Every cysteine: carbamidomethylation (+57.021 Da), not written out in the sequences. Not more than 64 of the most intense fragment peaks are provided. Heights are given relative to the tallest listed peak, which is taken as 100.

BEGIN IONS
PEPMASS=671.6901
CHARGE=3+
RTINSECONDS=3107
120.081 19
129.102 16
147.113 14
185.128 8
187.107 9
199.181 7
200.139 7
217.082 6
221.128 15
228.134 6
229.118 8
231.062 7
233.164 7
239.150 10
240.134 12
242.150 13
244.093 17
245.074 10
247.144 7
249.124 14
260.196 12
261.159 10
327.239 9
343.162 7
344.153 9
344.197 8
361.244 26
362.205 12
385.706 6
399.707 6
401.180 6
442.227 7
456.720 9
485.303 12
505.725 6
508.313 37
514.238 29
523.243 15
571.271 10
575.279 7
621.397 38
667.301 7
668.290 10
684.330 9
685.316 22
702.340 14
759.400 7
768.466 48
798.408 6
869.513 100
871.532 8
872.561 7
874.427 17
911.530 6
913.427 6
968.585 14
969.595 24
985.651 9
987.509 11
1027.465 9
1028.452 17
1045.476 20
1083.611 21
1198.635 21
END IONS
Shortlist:
  QKTTENLDDVTFLFTLK	firm, 99%
Elemental formula: C91H145N21O30; Theoretical neutral mass: 2012.0466 Da; Matched intensity: 75%; Measured neutral mass: 2012.048 Da; Stretches of unproven order: Q1-N6
Assigned peaks: 147.113: y1, 260.196: y2, 361.244: y3, 508.313: y4, 621.397: y5, 768.466: y6, 869.513: y7, 968.585: y8, 1083.611: y9, 1198.635: y10, 702.340: b6, 1045.476: b9, 523.243: b9++, 129.102: y1-H2O, 239.150: b2-H2O, 240.134: b2-NH3, 120.081: b2-H2O++, 442.227: b4-NH3, 221.128: b4-H2O++, 571.271: b5-NH3, 684.330: b6-H2O, 685.316: b6-NH3, 343.162: b6-NH3++, 399.707: b7-NH3++, 913.427: b8-NH3, 456.720: b8-H2O++, 1027.465: b9-H2O, 1028.452: b9-NH3, 514.238: b9-H2O++, 200.139: int. NL-CO, 228.134: int. NL, 229.118: int. LD, 231.062: int. DD, 233.164: int. FL-CO, 244.093: int. EN, 249.124: int. TF, 261.159: int. FL, 344.197: int. TFL-H2O, 362.205: int. TFL

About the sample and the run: Experimental condition: run type: standard. Note that fragmentation was by HCD. Sample: chemically synthesised peptides.